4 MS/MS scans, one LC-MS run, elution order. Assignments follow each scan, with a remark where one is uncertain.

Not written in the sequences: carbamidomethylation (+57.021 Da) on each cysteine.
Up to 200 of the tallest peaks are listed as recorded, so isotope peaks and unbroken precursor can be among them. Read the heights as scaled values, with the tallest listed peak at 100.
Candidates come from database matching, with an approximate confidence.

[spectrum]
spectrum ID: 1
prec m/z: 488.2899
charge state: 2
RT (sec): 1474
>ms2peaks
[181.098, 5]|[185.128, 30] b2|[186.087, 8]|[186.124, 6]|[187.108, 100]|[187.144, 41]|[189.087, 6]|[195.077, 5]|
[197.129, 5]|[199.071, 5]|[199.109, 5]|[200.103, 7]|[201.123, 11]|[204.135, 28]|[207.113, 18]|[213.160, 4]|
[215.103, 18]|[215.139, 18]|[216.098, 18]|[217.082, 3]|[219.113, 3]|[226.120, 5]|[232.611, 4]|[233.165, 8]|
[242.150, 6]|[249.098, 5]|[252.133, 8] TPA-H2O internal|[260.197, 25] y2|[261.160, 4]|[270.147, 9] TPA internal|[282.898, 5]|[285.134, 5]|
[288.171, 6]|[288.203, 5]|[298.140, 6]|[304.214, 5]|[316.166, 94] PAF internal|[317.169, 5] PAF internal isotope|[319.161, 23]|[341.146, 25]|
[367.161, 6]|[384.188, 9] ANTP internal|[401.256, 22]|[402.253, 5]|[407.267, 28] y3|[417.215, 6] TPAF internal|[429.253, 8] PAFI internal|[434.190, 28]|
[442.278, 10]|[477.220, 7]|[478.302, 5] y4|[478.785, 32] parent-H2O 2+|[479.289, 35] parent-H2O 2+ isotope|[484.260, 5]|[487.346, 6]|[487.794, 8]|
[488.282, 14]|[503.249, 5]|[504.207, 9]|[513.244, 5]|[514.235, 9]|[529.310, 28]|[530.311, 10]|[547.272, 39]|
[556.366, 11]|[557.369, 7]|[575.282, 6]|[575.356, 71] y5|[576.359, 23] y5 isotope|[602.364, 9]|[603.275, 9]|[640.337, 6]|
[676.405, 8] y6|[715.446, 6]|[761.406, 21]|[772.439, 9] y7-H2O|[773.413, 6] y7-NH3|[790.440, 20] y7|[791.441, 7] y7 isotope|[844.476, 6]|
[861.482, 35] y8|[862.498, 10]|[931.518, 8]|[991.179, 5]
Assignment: IANTPAFIK picked at isotope +1 (probable)
Elemental formula: C46H75N11O12

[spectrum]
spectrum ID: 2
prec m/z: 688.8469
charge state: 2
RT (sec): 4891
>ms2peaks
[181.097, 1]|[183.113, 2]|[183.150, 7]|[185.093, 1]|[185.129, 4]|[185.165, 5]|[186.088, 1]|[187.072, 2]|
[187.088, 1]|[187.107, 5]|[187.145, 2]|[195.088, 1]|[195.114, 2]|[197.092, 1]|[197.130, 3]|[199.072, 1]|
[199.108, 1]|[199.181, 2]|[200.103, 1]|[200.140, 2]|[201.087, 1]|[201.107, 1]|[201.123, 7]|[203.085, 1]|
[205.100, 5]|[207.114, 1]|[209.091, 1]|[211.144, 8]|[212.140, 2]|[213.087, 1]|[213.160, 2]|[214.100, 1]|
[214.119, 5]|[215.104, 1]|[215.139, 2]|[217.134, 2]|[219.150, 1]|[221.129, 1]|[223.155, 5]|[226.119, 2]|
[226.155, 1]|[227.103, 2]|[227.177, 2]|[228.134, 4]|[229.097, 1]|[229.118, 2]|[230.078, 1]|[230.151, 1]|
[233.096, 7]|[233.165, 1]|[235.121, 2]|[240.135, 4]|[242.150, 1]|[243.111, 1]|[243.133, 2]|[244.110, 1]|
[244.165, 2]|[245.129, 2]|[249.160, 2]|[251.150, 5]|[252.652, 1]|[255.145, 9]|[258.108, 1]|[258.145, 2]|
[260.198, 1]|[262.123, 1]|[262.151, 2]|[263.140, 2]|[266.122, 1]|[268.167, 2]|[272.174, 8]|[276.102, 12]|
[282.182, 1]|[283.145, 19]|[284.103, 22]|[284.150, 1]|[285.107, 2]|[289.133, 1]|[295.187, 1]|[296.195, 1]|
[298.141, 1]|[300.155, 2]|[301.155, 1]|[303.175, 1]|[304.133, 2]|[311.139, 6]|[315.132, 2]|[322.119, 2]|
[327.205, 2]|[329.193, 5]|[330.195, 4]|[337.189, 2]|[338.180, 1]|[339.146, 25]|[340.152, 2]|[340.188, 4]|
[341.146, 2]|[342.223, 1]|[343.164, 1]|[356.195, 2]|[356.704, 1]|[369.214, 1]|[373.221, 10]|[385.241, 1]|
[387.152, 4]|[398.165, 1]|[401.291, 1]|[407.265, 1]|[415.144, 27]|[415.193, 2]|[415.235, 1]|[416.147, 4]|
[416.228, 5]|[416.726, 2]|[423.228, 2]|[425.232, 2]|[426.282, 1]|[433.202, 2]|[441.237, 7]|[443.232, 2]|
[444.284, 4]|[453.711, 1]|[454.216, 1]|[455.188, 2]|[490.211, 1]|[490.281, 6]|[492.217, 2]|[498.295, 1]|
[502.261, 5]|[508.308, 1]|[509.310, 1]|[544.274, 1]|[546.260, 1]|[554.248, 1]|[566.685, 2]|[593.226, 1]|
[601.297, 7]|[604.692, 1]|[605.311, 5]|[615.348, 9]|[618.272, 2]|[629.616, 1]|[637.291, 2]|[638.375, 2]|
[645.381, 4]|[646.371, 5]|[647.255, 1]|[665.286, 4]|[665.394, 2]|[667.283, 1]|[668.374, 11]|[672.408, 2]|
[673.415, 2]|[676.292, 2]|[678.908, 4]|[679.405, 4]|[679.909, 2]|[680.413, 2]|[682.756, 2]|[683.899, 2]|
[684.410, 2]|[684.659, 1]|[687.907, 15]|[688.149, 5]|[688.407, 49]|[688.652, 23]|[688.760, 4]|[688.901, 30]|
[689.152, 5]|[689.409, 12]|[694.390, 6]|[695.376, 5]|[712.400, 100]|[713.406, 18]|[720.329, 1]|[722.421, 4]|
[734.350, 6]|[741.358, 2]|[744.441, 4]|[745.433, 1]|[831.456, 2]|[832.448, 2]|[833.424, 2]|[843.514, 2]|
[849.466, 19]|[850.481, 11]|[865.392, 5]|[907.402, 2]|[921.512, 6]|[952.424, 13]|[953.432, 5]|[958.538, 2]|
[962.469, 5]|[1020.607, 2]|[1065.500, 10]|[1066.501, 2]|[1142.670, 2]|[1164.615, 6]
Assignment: unidentified
A peptide near this m/z would explain some peaks: FYLSMEDALMR [z=2] - b2 311.139, y4 490.281, y5 605.311, y6 734.350, y7 865.392, y8 952.424, y9 1065.500

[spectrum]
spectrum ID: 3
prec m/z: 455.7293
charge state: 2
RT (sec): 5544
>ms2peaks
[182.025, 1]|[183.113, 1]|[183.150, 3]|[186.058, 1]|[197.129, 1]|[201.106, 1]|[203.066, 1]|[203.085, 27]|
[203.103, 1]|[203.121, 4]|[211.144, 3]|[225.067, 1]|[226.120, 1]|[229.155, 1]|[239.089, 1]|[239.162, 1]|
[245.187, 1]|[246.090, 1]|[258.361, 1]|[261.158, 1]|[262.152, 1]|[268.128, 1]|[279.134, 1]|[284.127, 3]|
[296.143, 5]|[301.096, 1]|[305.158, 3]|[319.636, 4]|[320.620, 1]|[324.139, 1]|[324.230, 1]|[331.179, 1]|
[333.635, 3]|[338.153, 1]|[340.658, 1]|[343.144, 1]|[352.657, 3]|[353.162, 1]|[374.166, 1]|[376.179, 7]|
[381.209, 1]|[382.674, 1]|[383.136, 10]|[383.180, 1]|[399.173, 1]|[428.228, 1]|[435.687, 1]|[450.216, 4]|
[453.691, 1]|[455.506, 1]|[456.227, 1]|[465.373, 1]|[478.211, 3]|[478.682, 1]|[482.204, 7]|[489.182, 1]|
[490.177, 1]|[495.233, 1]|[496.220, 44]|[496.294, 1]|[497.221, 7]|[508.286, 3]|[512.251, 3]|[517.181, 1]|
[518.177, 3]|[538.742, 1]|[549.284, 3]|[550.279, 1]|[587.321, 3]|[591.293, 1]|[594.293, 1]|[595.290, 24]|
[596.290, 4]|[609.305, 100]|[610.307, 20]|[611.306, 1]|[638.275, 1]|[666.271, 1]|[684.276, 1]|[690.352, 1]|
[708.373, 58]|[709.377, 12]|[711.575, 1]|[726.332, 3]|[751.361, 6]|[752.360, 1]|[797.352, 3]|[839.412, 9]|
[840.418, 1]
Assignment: unidentified

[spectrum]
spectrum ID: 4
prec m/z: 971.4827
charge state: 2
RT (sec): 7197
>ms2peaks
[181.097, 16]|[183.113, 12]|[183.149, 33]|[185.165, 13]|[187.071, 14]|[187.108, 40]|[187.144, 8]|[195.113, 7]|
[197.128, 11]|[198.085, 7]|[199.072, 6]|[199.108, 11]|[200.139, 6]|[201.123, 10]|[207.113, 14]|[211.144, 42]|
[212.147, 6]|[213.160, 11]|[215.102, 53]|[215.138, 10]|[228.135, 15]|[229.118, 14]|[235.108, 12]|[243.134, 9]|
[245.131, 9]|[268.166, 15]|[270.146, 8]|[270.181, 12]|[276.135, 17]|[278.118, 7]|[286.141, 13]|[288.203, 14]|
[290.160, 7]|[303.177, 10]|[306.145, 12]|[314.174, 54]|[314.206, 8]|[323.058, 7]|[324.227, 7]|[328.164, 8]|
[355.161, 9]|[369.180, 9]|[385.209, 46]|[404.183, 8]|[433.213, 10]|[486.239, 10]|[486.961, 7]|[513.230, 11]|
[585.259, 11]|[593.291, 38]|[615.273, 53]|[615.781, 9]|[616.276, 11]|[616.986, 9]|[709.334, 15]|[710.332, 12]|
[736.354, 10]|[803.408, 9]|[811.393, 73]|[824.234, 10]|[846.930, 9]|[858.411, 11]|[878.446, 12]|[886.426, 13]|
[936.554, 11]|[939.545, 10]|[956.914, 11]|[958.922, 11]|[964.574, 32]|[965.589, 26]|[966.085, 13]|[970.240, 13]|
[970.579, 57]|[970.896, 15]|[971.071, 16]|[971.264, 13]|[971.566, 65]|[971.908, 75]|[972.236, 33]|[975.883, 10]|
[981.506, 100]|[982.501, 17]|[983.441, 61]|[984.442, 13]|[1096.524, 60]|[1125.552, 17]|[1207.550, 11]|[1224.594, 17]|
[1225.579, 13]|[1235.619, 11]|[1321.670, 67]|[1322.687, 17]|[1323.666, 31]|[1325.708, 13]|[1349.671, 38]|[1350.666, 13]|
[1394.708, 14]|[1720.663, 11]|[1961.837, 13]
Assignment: none found

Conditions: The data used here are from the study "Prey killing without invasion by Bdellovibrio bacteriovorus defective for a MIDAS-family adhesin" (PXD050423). Proteomics of empty E. coli prey bdelloplasts left after predation by a Bdellovibrio bacteriovorus mutant lacking the MIDAS adhesin gene bd0875. The aim was to show that predator proteins secreted during failed invasion remain in the dead prey. A single enriched sample was analysed. Urea denaturation, TCEP reduction, chloroacetamide alkylation, LysC and trypsin digestion, C18 stage-tip desalting; nanoLC (C18, 120 min gradient) on Q Exactive, DDA, HCD. Sample conditions: organism: Escherichia coli prey with Bdellovibrio bacteriovorus predator; strain: B. bacteriovorus HD100 Δbd0875 on E. coli S17-1; material: empty bdelloplasts enriched by Percoll gradient; genotype: predator deletion of bd0875 (MIDAS adhesin). The peptides come from proteins digested with trypsin. Mass spectrometer Q Exactive, fragmentation HCD.